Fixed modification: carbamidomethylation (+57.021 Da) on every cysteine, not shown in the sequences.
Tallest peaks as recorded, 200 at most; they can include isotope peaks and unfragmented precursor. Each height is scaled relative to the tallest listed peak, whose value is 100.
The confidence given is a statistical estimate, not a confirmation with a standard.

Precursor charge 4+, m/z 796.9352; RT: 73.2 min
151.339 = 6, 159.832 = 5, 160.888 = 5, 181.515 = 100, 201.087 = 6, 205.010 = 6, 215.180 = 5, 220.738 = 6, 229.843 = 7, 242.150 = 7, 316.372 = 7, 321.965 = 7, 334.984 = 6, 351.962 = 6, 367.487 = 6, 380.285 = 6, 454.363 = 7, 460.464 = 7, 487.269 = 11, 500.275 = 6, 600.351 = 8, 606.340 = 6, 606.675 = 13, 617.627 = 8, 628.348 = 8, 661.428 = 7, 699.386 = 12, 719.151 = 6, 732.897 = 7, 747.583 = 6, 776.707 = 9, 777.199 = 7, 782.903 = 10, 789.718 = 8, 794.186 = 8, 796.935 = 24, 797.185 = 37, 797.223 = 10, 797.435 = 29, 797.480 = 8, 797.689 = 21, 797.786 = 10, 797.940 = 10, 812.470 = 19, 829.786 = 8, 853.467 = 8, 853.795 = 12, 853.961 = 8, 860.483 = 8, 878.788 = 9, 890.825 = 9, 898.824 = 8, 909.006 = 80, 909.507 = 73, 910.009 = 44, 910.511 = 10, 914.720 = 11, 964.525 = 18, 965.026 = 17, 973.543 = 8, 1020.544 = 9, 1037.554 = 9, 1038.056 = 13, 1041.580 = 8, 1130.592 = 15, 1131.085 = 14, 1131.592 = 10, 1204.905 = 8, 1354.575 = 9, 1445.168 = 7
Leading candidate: AGLCLLALLDAEQPGFEDEKKELLSLALK (confidence 0.90)
Formula: C143H238N34O45S
Theoretical neutral mass: 3183.7101 Da
Precursor error: +0.5 ppm
Matched intensity: 54%
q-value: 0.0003
Taxon: Chlamydomonas reinhardtii
Fragment ions: y15^2+ at 860.483 | y16^2+ at 909.006 | y16^3+ at 606.340 | y18^2+ at 1037.554 | y20^2+ at 1130.592 | y24^3+ at 890.825 | b3 at 242.150 | b6 at 628.348 | b7 at 699.386 | b8 at 812.470 | y17-17^2+ at 964.525 | a6 at 600.351 | prec^4+ at 796.935 | y16^3+ M+1 at 606.675 | prec^4+ M+1 at 797.185 | prec^4+ M+2 at 797.435 | prec^4+ M+3 at 797.689 | y16^2+ M+1 at 909.507 | y16^2+ M+2 at 910.009 | y16^2+ M+3 at 910.511 | y17-17^2+ M+1 at 965.026 | y18^2+ M+1 at 1038.056 | y20^2+ M+1 at 1131.085 | y20^2+ M+2 at 1131.592

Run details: The sample analysed here came from Chlamydomonas reinhardtii. The sample: strain: CC-4422 (dhc1b-3, mt+); genotype: dhc1b-3 temperature-sensitive dynein-2 heavy chain mutant; material: cilia; treatment: 34 °C for 10 hours, in situ DSSO cross-linking; medium: Tris-acetate-phosphate (TAP); extract: DSSO cross-linked peptides, size exclusion chromatography fraction; fraction: SEC B2. Proteolysis: trypsin. The instrument was Orbitrap Eclipse.